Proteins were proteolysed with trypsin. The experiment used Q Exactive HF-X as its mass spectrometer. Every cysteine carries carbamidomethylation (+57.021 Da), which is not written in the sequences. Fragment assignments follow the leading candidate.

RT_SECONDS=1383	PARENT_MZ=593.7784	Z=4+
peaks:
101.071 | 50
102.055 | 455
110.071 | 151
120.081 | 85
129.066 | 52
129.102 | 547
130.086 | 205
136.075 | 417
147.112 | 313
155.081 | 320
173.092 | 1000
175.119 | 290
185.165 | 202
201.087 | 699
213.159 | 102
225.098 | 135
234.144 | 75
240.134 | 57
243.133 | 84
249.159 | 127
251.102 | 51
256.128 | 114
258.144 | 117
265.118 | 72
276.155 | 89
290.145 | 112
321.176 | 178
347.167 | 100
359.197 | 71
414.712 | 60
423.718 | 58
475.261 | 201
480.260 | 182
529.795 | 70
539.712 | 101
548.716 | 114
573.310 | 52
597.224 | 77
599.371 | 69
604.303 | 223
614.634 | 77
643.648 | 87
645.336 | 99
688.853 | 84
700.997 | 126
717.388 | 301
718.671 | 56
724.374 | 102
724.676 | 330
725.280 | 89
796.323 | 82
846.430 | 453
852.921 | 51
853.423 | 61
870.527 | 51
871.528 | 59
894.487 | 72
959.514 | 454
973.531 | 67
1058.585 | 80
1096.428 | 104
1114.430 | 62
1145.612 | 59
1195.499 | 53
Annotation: a2 173.092; b2 201.087; E immonium 102.055; y8 959.514; y7 846.430; y21+++ 724.676; y6 717.388; y1 175.119; y5 604.303; int VL-CO 185.165; y4 475.261; y8++ 480.260; H immonium 110.071; int SH 225.098; y20+++ 700.997; int EK 258.144; y2 290.145; y14++ 724.374; int VL 213.159; y3 347.167; y12++ 645.336; y18+++ 643.648; int LE 243.133; y13++ 688.853; y9 1058.585; y17+++ 614.634; y6++ 359.197; y9++ 529.795; y16++ isotope 853.423; y7-H2O++ 414.712; y10 1145.612; y7++ 423.718; int EK-H2O 240.134; y10++ 573.310; int AG 129.066; y16++ 852.921; Q immonium 101.071
Hits: {"AEAGDSHEQASGSSVLELEKGDR": "near certain, 99%"}
Mods: none
Formula: C95H154N30O41
Precursor error: -1.8 ppm
Matched intensity: 65%
Bonds covered: 18 of 22
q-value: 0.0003